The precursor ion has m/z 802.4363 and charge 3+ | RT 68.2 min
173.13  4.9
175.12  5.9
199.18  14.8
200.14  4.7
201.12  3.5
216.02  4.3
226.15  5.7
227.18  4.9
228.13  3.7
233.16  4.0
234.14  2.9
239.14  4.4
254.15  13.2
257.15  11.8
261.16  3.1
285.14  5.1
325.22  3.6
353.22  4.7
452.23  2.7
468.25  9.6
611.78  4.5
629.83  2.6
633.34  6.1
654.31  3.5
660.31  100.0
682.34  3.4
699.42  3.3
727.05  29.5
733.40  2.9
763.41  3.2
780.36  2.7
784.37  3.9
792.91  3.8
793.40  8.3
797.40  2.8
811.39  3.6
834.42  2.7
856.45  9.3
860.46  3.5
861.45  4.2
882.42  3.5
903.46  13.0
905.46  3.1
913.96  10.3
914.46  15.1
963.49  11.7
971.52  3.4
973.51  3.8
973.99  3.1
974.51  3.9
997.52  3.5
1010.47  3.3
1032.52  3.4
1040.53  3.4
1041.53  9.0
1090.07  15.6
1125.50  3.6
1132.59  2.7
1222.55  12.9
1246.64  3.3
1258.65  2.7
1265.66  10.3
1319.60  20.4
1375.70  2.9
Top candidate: IIPGVVDGEFLPKHPQELMASK
Chance of being right: 0.90
Elemental formula: C110H177N27O31S | Calculated monoisotopic mass: 2404.2825 Da | Protein: Pyrethroid hydrolase Ces2e (Ces2e, Q8BK48) | Precursor neutral mass: 2404.287 Da | Stretches of unproven order: G4-V5, G8-E9, F10-L11, P12-K13, P15-A20, S21-K22
Labelled peaks: a2 199.18 | b2 227.18 | y2 234.14 | int PGV 254.15 | int PGVV 353.22 | y8++ 452.23 | int PQEL 468.25 | y11++ 633.34 | y20+++ 727.05 | y13++ 763.41 | y15++ 856.45 | y8 903.46 | y16-NH3++ 905.46 | y16++ 913.96 | y16++ iso1 914.46 | y17++ 963.49 | y19-H2O++ 1032.52 | y9 1040.53 | y19++ 1041.53 | y20++ 1090.07 | y11 1265.66

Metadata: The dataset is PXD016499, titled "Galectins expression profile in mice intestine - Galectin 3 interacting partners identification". Species sampled: Mus musculus. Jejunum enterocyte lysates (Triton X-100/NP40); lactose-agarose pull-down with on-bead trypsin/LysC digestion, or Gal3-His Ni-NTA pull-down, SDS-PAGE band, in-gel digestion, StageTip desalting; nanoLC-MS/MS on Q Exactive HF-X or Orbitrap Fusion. Experimental condition: strain: C57BL/6; material: jejunum enterocytes. The sample was digested using trypsin. Fragmented by HCD.